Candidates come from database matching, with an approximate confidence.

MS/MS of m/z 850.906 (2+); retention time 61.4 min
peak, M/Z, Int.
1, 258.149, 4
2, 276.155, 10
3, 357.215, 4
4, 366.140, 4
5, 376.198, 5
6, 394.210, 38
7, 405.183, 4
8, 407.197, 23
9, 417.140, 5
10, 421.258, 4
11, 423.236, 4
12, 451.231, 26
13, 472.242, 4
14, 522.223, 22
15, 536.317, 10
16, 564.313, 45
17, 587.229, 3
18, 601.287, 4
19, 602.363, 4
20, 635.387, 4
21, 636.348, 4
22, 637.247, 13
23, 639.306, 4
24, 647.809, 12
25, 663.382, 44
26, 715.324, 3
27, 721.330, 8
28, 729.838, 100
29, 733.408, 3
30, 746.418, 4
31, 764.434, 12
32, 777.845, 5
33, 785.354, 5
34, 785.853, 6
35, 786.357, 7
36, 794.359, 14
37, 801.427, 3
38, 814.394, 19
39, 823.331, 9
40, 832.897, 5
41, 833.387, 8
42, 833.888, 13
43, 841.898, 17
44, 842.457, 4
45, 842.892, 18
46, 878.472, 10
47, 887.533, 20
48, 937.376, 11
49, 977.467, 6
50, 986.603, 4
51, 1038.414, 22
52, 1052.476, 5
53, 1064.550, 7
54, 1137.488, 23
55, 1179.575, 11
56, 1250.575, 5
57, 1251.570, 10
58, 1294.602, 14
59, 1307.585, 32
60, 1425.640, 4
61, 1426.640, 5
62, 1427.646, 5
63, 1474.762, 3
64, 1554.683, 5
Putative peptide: IEHGIITNWDDMEK (prob. 99%)
Modified residues: none
Chemical formula: C74H113N19O25S
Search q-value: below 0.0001
Order not fixed by the main ion series: H3-I6
Labelled peaks: y2-H2O = 258.15 | y2 = 276.16 | y3 = 407.20 | internal-WDD = 417.14 | internal-HGII = 421.26 | y4 = 522.22 | a6 = 635.39 | y5 = 637.25 | b11-NH3^2 = 639.31 | b11^2 = 647.81 | b6 = 663.38 | y12-NH3^2 = 721.33 | y12^2 = 729.84 | b7-H2O = 746.42 | b7 = 764.43 | b13^2 = 777.85 | y13-H2O^2 = 785.35 | y13-NH3^2 = 785.85 | y13-NH3^2 13C = 786.36 | y13^2 = 794.36 | y6 = 823.33 | precursor-H2O^2 = 841.90 | b8 = 878.47 | y7 = 937.38 | y8 = 1038.41 | b9 = 1064.55 | b10 = 1179.58 | b11 = 1294.60 | b12 = 1425.64 | b12 13C = 1426.64 | b12 13C2 = 1427.65 | b13 = 1554.68

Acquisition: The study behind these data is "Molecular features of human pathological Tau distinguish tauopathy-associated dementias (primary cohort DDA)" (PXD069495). Sample origin: Homo sapiens. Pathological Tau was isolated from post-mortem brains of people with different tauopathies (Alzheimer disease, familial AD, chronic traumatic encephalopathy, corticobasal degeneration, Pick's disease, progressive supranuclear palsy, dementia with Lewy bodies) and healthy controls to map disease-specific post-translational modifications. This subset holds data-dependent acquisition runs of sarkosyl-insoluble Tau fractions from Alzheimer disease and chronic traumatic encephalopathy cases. Cortex homogenised, sarkosyl-insoluble fraction isolated by ultracentrifugation, FASP trypsin digestion with acrylamide alkylation, C18 desalting; nanoElute C18 90 min gradient on timsTOF Pro in DDA-PASEF mode. Sample details: material: cerebral cortex; clinical group: chronic traumatic encephalopathy; extract: sarkosyl-insoluble fraction. The sample was digested using trypsin. Instrument of acquisition: timsTOF Pro.